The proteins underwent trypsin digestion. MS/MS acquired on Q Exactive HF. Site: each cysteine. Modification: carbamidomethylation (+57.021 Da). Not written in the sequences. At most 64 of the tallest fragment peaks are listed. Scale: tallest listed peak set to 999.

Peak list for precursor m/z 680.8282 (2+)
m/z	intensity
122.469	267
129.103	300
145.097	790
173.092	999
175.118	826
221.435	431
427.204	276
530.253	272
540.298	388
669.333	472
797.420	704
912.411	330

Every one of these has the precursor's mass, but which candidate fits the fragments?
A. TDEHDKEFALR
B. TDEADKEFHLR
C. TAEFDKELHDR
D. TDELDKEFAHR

C (TAEFDKELHDR). Number of matched b and y ions: 1 for A, 1 for B, 6 for C and 1 for D.

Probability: 99%
What each peak is:
mz,ion
175.118,y1
427.204,y3
540.298,y4
669.333,y5
797.420,y6
173.092,b2
145.097,a2